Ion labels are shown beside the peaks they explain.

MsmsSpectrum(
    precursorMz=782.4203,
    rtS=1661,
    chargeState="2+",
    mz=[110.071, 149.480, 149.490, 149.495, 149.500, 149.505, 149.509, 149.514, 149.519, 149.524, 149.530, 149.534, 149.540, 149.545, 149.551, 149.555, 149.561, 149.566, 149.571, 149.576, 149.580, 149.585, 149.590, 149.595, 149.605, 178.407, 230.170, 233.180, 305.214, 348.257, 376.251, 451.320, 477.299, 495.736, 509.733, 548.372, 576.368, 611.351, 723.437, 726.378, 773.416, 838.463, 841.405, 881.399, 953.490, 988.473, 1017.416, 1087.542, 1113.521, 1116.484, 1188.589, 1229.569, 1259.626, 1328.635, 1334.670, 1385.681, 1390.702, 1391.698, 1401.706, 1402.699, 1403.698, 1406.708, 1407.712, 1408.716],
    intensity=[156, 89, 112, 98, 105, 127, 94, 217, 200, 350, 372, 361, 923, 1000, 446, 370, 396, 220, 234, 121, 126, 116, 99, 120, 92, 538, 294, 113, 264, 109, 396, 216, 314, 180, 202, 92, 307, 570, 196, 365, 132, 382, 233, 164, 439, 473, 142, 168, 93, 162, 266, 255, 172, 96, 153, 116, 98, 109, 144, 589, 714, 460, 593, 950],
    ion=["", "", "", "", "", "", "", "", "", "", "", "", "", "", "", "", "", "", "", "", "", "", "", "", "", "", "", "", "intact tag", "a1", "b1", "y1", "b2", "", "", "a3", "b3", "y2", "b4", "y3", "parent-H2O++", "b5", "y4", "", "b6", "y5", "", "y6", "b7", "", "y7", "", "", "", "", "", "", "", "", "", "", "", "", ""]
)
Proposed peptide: (+304.21)-ATVFDDC(+57.02)K(+304.21), very high
Formula: C56[13C]14H112N12[15N]4O21S; Monoisotopic mass: 1562.8260 Da; Explained intensity: 28%; Cleavages seen: 7 of 7; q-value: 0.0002; Protein: Syntaxin-binding protein 3 (STXBP3, O00186); Location: 20-27; Species: Homo sapiens; Stretches of unproven order: none

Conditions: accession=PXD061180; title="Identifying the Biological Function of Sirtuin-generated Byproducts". organism=Homo sapiens. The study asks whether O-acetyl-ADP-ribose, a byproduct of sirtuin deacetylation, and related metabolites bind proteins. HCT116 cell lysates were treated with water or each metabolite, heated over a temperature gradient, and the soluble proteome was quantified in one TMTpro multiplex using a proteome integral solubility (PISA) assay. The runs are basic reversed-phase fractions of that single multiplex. The proteins were cleaved with trypsin. The fragmentation method was HCD, and the measurements were made on Orbitrap Fusion Lumos.